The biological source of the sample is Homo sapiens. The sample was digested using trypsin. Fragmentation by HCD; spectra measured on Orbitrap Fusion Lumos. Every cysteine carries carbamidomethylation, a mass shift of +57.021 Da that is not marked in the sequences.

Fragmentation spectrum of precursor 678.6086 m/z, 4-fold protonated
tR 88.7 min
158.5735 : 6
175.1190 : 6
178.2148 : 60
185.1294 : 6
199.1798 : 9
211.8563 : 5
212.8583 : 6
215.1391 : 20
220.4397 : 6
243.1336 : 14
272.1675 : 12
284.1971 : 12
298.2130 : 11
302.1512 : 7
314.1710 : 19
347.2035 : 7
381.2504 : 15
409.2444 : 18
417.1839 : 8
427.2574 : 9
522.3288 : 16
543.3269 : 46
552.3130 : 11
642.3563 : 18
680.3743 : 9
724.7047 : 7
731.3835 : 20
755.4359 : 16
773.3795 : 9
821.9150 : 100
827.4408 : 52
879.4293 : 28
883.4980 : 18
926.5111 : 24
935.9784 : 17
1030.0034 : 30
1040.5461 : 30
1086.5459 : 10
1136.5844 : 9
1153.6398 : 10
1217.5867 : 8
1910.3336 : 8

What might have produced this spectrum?
- ELAILLGMLDPAEKDEK(gg)GMPVTAR, probability 90%
- ELAILLGMLDPAEK(gg)DEKGMPVTAR, probability 10%

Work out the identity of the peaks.
175.1190 (y1), 185.1294 (int. LA), 215.1391 (a2), 243.1336 (b2), 272.1675 (y5^2+), 284.1971 (int. LLG), 298.2130 (int. LAI), 302.1512 (int. LGM), 314.1710 (b3), 347.2035 (y3), 409.2444 (b4-H2O), 417.1839 (int. GMLD), 427.2574 (b4), 522.3288 (b5-H2O), 543.3269 (y5), 724.7047 (y19^3+), 731.3835 (y7), 773.3795 (y13^2+), 821.9150 (y14^2+), 879.4293 (y15^2+), 935.9784 (y16^2+), 1030.0034 (y18^2+), 1086.5459 (y19^2+), 1217.5867 (y10)